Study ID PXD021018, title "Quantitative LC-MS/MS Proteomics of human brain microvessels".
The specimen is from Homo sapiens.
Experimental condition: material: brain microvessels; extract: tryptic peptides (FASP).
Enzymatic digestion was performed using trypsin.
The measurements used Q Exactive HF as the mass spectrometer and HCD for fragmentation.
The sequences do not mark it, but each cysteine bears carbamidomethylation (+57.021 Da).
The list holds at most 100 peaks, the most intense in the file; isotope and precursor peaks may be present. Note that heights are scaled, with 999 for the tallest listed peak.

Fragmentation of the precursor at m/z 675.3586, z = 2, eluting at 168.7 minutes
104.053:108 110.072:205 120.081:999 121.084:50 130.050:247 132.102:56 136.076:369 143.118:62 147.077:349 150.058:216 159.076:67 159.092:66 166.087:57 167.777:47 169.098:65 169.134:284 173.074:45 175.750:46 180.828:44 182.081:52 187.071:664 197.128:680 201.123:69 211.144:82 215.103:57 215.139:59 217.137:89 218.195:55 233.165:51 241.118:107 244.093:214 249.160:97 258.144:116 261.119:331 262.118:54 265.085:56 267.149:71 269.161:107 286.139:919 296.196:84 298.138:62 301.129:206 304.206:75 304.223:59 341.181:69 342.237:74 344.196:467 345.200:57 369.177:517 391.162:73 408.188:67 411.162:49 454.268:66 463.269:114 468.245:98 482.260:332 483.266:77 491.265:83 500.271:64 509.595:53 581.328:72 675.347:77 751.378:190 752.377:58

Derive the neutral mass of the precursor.
Using (m/z − 1.00728) × 2, the mass is 1348.703 Da.

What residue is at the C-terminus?
Q, glutamine.

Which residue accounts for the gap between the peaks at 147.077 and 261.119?
A gap of 114.042 fits asparagine (N), residue mass 114.043.

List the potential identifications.
DAVITVPVFFNQ, 99%

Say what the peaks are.
y1 at 147.08, y2 at 261.12, y3 at 408.19, y6 at 751.38, b2 at 187.07, b3 at 286.14, b5 at 500.27, y1-NH3 at 130.05, y2-NH3 at 244.09, y3-NH3 at 391.16, b5-H2O at 482.26, b6-H2O at 581.33, a2 at 159.08, a3 at 258.14, internal VP-CO at 169.13, internal VP at 197.13, internal TV at 201.12, internal IT at 215.14, internal FN at 262.12, internal VPV at 296.20, internal PVF at 344.20, internal PVFF at 491.27, immonium F at 120.08, immonium F iso1 at 121.08, internal PVF iso1 at 345.20, b5-H2O iso1 at 483.27, y6 iso1 at 752.38

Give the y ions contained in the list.
y1, y2, y3 and y6.